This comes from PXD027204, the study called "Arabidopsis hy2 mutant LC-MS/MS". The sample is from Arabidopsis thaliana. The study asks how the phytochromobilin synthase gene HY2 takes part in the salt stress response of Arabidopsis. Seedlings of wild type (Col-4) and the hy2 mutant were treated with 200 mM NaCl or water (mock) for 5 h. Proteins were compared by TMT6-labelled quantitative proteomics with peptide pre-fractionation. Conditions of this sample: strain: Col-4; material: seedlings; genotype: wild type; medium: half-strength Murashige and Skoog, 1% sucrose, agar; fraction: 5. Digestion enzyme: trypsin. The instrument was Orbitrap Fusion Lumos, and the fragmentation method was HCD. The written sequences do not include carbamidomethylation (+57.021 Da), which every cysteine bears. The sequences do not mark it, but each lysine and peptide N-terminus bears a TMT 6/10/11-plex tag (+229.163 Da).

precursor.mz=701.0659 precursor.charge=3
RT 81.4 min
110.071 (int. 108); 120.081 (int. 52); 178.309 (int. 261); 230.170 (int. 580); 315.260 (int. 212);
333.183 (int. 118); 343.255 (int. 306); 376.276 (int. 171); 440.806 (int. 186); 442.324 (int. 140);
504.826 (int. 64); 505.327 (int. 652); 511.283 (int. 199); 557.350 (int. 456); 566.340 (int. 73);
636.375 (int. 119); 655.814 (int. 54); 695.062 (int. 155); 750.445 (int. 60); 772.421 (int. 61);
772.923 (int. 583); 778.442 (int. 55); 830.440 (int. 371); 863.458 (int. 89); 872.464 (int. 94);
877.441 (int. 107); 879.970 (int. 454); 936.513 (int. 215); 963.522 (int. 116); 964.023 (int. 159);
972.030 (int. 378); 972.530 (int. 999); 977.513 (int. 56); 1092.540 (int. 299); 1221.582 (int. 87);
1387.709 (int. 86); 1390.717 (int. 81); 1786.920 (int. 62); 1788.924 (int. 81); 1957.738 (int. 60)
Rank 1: IVDGSEFDEFKK, probability 99%
Monoisotopic mass: 2100.1712 Da
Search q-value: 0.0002
Measured neutral mass: 2100.176 Da
Residues whose order the peaks leave open: G4-E6, F10-K11
Marked peaks:
110.071 (int. 108) "unassigned"; 120.081 (int. 52) "Imm-F"; 178.309 (int. 261) "unassigned"; 230.170 (int. 580) "tag ion"; 315.260 (int. 212) "a1";
333.183 (int. 118) "unassigned"; 343.255 (int. 306) "b1"; 376.276 (int. 171) "y1"; 440.806 (int. 186) "y3²⁺"; 442.324 (int. 140) "b2";
504.826 (int. 64) "unassigned"; 505.327 (int. 652) "y4²⁺"; 511.283 (int. 199) "unassigned"; 557.350 (int. 456) "b3"; 566.340 (int. 73) "unassigned";
636.375 (int. 119) "y6²⁺"; 655.814 (int. 54) "unassigned"; 695.062 (int. 155) "precursor-H2O³⁺"; 750.445 (int. 60) "unassigned"; 772.421 (int. 61) "unassigned";
772.923 (int. 583) "y9²⁺"; 778.442 (int. 55) "unassigned"; 830.440 (int. 371) "b6"; 863.458 (int. 89) "b11²⁺"; 872.464 (int. 94) "unassigned";
877.441 (int. 107) "unassigned"; 879.970 (int. 454) "y11²⁺"; 936.513 (int. 215) "unassigned"; 963.522 (int. 116) "unassigned"; 964.023 (int. 159) "unassigned";
972.030 (int. 378) "unassigned"; 972.530 (int. 999) "unassigned"; 977.513 (int. 56) "b7"; 1092.540 (int. 299) "b8"; 1221.582 (int. 87) "b9";
1387.709 (int. 86) "unassigned"; 1390.717 (int. 81) "unassigned"; 1786.920 (int. 62) "unassigned"; 1788.924 (int. 81) "unassigned"; 1957.738 (int. 60) "unassigned"